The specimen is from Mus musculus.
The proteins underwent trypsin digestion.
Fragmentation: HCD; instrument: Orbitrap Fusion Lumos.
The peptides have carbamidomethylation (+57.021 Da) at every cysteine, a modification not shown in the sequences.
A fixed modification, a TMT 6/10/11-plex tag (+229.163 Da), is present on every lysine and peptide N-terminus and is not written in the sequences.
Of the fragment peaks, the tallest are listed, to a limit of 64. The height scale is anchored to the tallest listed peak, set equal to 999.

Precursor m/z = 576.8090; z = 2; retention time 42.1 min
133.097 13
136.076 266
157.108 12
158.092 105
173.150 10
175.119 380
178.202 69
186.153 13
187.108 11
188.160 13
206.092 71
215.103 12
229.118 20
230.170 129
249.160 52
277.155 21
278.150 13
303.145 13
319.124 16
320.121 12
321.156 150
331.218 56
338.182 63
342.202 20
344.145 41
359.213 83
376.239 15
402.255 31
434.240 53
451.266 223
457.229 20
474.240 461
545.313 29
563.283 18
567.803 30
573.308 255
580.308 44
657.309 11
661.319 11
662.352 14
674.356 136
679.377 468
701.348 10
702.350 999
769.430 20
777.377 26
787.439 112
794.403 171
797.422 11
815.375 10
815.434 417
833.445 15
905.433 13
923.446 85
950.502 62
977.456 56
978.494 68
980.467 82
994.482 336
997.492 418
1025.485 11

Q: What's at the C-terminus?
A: R (arginine).

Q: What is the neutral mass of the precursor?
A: With 1.00728 as the proton mass, (m/z − 1.00728) × 2 = 1151.603 Da.

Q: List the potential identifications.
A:
- EDVELYR, probability 0.99

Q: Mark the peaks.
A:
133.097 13 none
136.076 266 immonium Y
157.108 12 y1-H2O
158.092 105 y1-NH3
173.150 10 none
175.119 380 y1
178.202 69 none
186.153 13 none
187.108 11 int(DV-CO)
188.160 13 none
206.092 71 none
215.103 12 int(DV)
229.118 20 int(VE)
230.170 129 cleaved tag
249.160 52 int(LY-CO)
277.155 21 int(LY)
278.150 13 none
303.145 13 none
319.124 16 none
320.121 12 none
321.156 150 y2-NH3
331.218 56 a1
338.182 63 y2
342.202 20 int(VEL)
344.145 41 int(DVE)
359.213 83 b1
376.239 15 none
402.255 31 none
434.240 53 y3-NH3
451.266 223 y3
457.229 20 int(DVEL)
474.240 461 b2
545.313 29 a3
563.283 18 y4-NH3
567.803 30 precursor-H2O^2+
573.308 255 b3
580.308 44 y4
657.309 11 none
661.319 11 none
662.352 14 y5-NH3
674.356 136 a4
679.377 468 y5
701.348 10 none
702.350 999 b4
769.430 20 none
777.377 26 y6-NH3
787.439 112 a5
794.403 171 y6
797.422 11 b5-H2O
815.375 10 none
815.434 417 b5
833.445 15 none
905.433 13 none
923.446 85 none
950.502 62 a6
977.456 56 none
978.494 68 b6
980.467 82 none
994.482 336 none
997.492 418 none
1025.485 11 none

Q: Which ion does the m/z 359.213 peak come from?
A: The signal at m/z 359.213 corresponds to b1, namely the first residue (E), charge 1+.

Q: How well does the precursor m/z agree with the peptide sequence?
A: The error is +0.8 ppm relative to the theoretical m/z of 576.8085.

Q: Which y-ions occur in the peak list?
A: y1, y2, y3, y4, y5 and y6.